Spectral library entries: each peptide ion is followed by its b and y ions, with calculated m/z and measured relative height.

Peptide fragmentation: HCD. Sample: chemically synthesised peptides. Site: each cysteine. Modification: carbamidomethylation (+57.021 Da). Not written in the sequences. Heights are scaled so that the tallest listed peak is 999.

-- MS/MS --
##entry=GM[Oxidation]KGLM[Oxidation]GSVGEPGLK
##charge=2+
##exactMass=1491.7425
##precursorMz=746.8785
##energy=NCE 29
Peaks
147.11; 131 y1
205.06; 94 b2
260.20; 60 y2
317.22; 42 y3
333.16; 40 b3
390.18; 48 b4
414.27; 999 y4
495.75; 9 y10(2+)
503.26; 135 b5
540.25; 13 b11(2+)
543.31; 25 y5
600.34; 165 y6
617.28; 24 b13(2+)
644.85; 409 y13(2+)
650.30; 52 b6
699.40; 69 y7
718.37; 31 y14(2+)
786.44; 55 y8
843.46; 267 y9
893.42; 30 b9
950.44; 16 b10
990.49; 173 y10
1079.49; 136 b11
1103.58; 49 y11
1160.60; 238 y12
1233.56; 19 b13
1288.69; 48 y13
1346.64; 33 b14

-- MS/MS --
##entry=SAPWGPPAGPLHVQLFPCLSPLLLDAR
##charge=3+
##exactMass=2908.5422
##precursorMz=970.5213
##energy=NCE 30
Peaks
175.12; 94 y1
246.16; 372 y2
256.13; 135 b3
361.18; 30 y3
474.27; 42 y4
584.80; 94 b12(2+)
587.35; 47 y5
596.28; 56 b6
627.85; 396 y11(2+)
634.33; 71 b13(2+)
698.36; 159 b14(2+)
701.38; 164 y12(2+)
754.90; 128 b15(2+)
764.37; 38 b8
797.49; 224 y7
828.44; 111 b16(2+)
884.52; 219 y8
997.60; 94 y9
1013.52; 52 b19(2+)
1073.60; 46 y19(2+)
1157.63; 325 y10
1157.64; 325 y21(2+)
1168.59; 63 b12
1254.69; 999 y11
1327.72; 250 y24(2+)
1401.76; 250 y12
1514.84; 98 y13
1642.90; 82 y14
1655.87; 72 b16

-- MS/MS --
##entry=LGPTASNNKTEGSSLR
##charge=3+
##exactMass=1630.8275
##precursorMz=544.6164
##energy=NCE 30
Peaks
171.11; 263 b2
175.12; 126 y1
439.24; 44 y8(2+)
496.26; 51 y9(2+)
519.29; 298 y5
553.28; 103 y10(2+)
596.80; 480 y11(2+)
632.32; 719 y12(2+)
648.33; 265 y6
682.84; 780 y13(2+)
729.37; 73 b15(2+)
731.37; 605 y14(2+)
749.38; 326 y7
759.88; 999 y15(2+)

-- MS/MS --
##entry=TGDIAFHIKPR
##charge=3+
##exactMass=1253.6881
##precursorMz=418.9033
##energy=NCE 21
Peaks
159.08; 241 b2
272.17; 19 y2
274.10; 185 b3
325.71; 49 y5(2+)
399.24; 128 y6(2+)
400.27; 34 y3
434.76; 454 y7(2+)
491.30; 370 y8(2+)
513.35; 49 y4
548.82; 988 y9(2+)
577.33; 999 y10(2+)
650.41; 36 y5